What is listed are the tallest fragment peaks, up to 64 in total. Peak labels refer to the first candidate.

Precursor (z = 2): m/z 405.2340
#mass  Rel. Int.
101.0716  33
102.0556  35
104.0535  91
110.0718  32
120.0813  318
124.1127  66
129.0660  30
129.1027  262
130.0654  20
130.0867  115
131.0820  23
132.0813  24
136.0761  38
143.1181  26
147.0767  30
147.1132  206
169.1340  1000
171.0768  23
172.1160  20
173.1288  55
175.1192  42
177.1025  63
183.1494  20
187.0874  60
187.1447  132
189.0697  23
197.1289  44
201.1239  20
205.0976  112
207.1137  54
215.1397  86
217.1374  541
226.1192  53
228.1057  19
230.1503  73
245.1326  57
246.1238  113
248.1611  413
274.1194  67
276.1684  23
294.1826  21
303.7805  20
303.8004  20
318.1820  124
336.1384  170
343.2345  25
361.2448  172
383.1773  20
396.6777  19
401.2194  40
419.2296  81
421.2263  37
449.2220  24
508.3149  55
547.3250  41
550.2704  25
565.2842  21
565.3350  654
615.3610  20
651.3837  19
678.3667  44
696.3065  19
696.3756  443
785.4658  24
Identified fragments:
y1	147.1132
y2	248.1611
y3	361.2448
y4	508.3149
y5	565.3350
y6	696.3756
b2	245.1326
b4	449.2220
y1-H2O	129.1027
y1-NH3	130.0867
y2-H2O	230.1503
y3-H2O	343.2345
y5-H2O	547.3250
y6-H2O	678.3667
a2	217.1374
a4	421.2263
internal GF-CO	177.1025
internal LT-CO	187.1447
internal MG	189.0697
internal LT-H2O	197.1289
internal GF	205.0976
internal LT	215.1397
internal GFL	318.1820
internal MGF	336.1384
internal GFLT	419.2296
M immonium	104.0535
F immonium	120.0813
Ranked matches:
#1 LMGFLTK - 0.99
Theoretical neutral mass: 808.4517 Da
Intensity explained: 67%
From protein: Hematopoietic prostaglandin D synthase-like isoform X1 (LOC116306881, A0A6P8J0A8)
Protein positions: 132-138
Residues the ladder does not order: none

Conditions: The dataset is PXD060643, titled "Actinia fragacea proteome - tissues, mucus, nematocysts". Taxonomy: Actinia fragacea. Experimental condition: extract: SDT buffer protein extract, trypsin digest. The peptides come from proteins digested with trypsin. How were the spectra acquired? On Q Exactive HF, using HCD.